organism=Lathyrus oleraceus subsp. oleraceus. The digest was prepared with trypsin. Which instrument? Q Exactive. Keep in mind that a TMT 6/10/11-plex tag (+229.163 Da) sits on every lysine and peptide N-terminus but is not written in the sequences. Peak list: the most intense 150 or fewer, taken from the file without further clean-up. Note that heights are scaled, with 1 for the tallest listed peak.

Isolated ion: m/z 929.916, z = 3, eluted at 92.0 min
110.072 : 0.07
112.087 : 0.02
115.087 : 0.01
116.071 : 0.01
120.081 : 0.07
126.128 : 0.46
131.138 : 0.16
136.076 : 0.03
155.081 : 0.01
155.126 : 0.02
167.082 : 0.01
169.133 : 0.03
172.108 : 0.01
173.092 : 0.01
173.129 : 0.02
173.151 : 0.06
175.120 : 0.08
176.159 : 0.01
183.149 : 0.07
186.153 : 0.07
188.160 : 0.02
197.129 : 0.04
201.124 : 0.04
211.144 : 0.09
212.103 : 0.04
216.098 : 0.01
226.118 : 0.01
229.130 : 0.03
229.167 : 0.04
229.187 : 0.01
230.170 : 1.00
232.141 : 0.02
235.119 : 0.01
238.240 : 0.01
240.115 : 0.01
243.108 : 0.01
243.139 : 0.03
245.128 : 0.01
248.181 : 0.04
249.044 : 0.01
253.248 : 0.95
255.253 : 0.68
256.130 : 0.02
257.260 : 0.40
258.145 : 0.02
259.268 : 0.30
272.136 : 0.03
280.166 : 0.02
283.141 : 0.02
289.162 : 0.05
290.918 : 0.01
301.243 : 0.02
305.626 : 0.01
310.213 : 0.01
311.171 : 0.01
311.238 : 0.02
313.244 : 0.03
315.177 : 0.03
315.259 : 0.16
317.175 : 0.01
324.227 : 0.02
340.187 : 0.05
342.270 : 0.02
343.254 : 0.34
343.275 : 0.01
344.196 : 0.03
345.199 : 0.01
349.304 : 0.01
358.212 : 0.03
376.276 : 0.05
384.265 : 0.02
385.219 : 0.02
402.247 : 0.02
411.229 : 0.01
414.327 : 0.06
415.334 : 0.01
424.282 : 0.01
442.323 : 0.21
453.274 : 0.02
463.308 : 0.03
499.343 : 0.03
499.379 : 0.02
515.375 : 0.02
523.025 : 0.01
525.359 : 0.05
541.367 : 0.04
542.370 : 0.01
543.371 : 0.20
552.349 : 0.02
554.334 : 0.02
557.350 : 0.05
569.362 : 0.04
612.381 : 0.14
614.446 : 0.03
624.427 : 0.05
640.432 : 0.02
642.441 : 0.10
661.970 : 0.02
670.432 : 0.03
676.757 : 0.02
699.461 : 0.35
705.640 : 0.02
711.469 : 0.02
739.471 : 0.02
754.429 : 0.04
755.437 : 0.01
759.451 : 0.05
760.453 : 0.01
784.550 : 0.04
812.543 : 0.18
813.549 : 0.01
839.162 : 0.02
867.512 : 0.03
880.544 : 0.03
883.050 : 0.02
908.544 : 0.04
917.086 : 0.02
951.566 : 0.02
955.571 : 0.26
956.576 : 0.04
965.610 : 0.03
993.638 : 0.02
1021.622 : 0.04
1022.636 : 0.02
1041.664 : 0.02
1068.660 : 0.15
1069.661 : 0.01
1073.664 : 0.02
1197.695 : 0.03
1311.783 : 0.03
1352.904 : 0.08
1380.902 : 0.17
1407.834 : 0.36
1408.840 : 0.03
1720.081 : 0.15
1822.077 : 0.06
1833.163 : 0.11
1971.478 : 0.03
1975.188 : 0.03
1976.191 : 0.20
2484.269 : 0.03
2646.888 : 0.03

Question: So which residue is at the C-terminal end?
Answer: Arginine (R)

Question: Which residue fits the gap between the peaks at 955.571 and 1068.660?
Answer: Gap 113.089: leucine or isoleucine (L/I), residue mass 113.084.

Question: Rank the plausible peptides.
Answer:
1) LVTVGLPNKPLELPVFPLIGGR, confident

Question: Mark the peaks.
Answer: 112.087 = immonium R-NH3 | 120.081 = immonium F | 126.128 = reporter ion | 131.138 = reporter ion | 169.133 = int PV-CO | 173.129 = int VT-CO | 175.120 = y1 | 183.149 = int LP-CO | 197.129 = int PV | 201.124 = int VT | 211.144 = int LP | 212.103 = int PN | 230.170 = cleaved tag | 232.141 = y2 | 245.128 = int FP | 258.145 = int TVG | 272.136 = y3-NH3 | 289.162 = y3 | 310.213 = int LPV | 315.259 = a1 | 324.227 = int PLI | 340.187 = int PLE | 343.254 = b1 | 344.196 = int PVF | 345.199 = int PVF isotope | 358.212 = int FPL | 385.219 = y4-NH3 | 402.247 = y4 | 414.327 = a2 | 415.334 = a2 isotope | 442.323 = b2 | 453.274 = int PLEL | 515.375 = a3 | 525.359 = b3-H2O | 543.371 = b3 | 554.334 = int PVFPL | 569.362 = int PNK | 612.381 = y6 | 614.446 = a4 | 624.427 = b4-H2O | 642.441 = b4 | 699.461 = b5 | 739.471 = b10(2+) | 759.451 = y7 | 760.453 = y7 isotope | 784.550 = a6 | 812.543 = b6 | 813.549 = b6 isotope | 883.050 = y14(2+) | 908.544 = int PNKPLE | 917.086 = b13(2+) | 955.571 = y9 | 956.576 = y9 isotope | 965.610 = b14(2+) | 1068.660 = y10 | 1069.661 = y10 isotope | 1073.664 = y18(2+) | 1197.695 = y11 | 1352.904 = a9 | 1380.902 = b9 | 1407.834 = y13 | 1408.840 = y13 isotope | 1720.081 = b12 | 1833.163 = b13 | 1976.191 = y16